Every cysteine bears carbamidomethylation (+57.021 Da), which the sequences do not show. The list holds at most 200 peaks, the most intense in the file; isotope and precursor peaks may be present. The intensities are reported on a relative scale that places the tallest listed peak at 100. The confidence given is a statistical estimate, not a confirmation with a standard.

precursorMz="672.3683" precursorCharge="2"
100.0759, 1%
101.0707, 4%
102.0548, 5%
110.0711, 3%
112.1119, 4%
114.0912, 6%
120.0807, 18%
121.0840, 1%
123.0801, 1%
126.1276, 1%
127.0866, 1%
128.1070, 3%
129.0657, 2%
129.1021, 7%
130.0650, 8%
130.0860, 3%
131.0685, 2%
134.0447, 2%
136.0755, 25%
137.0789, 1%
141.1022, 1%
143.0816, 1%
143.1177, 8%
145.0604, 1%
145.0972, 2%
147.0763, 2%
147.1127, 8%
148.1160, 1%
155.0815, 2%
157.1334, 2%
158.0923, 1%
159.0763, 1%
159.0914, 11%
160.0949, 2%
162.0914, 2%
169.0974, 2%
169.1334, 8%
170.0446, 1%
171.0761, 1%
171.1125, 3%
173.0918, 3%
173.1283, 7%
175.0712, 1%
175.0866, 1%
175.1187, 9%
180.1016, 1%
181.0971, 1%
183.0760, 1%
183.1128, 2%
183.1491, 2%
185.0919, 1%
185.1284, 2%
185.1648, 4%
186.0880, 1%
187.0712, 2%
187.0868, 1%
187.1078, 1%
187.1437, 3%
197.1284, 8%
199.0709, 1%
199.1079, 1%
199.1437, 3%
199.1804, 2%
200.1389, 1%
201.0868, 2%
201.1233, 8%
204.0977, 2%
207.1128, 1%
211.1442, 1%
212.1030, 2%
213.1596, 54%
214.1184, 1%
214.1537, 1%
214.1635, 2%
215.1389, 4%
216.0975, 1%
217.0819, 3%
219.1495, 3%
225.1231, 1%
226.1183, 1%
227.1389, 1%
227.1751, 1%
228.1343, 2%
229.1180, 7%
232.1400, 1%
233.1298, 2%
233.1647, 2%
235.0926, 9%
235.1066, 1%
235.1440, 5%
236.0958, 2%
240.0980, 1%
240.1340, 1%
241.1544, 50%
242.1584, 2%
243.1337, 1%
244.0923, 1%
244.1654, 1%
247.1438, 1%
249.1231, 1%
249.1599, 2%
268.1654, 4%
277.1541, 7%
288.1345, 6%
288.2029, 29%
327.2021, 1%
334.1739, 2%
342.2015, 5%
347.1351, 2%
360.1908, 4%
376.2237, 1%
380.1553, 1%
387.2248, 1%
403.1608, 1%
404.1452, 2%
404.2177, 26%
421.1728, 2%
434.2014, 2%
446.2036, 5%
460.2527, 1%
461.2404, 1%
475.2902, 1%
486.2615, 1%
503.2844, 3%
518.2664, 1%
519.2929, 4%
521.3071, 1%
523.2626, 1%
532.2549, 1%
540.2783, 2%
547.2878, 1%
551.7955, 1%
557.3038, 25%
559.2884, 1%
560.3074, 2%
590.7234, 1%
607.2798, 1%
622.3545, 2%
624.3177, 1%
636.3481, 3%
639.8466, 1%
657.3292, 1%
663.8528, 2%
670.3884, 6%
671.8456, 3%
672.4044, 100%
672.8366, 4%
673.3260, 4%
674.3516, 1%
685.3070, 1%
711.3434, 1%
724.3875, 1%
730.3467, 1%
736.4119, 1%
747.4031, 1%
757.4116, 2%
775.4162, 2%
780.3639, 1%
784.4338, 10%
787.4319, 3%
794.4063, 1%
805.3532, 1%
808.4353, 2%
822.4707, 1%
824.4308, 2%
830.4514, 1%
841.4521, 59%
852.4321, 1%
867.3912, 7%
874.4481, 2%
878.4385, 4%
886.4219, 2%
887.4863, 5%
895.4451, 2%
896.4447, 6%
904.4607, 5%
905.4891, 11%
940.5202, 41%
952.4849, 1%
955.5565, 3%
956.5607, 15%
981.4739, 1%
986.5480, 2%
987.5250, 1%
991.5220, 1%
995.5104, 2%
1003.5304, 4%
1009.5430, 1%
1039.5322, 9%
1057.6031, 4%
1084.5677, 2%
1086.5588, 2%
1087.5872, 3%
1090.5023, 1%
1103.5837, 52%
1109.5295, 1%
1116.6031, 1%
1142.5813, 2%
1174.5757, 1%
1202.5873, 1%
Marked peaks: 841.45 y(8) | 213.16 a(2) | 1103.58 y(10) | 241.15 b(2) | 940.52 y(9) | 288.20 y(2) | 404.22 b(3) | 557.30 y(5) | 136.08 imm. Y | 784.43 y(7) | 175.12 y(1) | 201.12 internal DI-CO | 277.15 internal IY | 229.12 internal DI | 670.39 y(6) | 268.17 internal LPG | 787.43 b(7) | 503.28 b(4) | 824.43 y(8)-NH3 | 540.28 y(5)-NH3 | 242.16 b(2)+i | 1086.56 y(10)-NH3 | 183.15 internal LP-CO | 560.31 b(5) | 663.85 prec-NH3^2 | 249.16 internal IY-CO | 228.13 internal NL | 434.20 internal YVGN | 155.08 internal PG | 214.16 a(2)+i | 127.09 internal PG-CO | 674.35 b(6) | 211.14 internal LP | 657.33 b(6)-NH3 | 158.09 y(1)-NH3 | 137.08 imm. Y+i | 200.14 internal NL-CO | 100.08 a(1) | 376.22 a(3) | 475.29 a(4) | 460.25 y(4)
Candidate: [+26.0157]-TIYVGNLPGDIR (prob. 40%); else [+26.0157]-TLYVGNLPGDIR (prob. 40%)
Neutral mass: 1342.722 Da

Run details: Sample species: Nicotiana benthamiana. Experimental condition: material: leaf nuclear fractions and isolated Cajal bodies; extract: fluorescence-activated sorted nuclei and particles, crosslink reversed; method: label-free, Orbitrap Exploris 480, top20 HCD; pooled peak list. Proteolytic enzyme: trypsin. Fragments with a clear isotope pattern were recalculated as singly charged ions.